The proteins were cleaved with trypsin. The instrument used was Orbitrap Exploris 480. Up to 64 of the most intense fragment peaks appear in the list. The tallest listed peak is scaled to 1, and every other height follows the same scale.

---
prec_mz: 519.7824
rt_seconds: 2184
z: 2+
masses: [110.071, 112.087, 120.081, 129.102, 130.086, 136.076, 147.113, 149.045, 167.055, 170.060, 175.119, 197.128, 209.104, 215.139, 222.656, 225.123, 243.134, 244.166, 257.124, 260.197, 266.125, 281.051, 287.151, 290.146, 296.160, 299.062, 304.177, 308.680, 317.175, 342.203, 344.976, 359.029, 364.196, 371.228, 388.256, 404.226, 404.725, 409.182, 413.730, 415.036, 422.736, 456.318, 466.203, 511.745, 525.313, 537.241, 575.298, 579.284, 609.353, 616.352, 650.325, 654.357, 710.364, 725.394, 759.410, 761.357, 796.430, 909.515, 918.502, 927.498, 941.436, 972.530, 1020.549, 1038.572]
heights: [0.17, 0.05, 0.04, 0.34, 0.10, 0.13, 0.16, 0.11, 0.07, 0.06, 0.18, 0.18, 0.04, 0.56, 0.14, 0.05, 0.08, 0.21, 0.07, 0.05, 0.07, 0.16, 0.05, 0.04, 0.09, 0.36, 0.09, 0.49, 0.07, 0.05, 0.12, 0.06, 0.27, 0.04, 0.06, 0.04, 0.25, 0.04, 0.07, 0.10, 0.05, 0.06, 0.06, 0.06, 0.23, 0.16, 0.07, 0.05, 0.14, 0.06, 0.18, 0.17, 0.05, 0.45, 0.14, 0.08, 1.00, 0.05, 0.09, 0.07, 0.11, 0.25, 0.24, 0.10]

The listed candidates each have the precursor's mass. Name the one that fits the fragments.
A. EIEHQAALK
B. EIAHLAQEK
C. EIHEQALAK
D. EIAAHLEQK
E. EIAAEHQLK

Answer: E

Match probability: 0.99
Fragment annotation: {"796.430": "y7", "215.139": "a2", "725.394": "y6", "129.102": "y1-H2O", "525.313": "y4", "654.357": "y5", "110.071": "imm. H", "147.113": "y1", "130.086": "y1-NH3", "296.160": "b3-H2O", "243.134": "b2", "761.357": "b7-H2O", "466.203": "int(AEHQ)", "388.256": "y3", "909.515": "y8", "225.123": "b2-H2O", "260.197": "y2", "371.228": "y3-NH3", "409.182": "int(AAEH)"}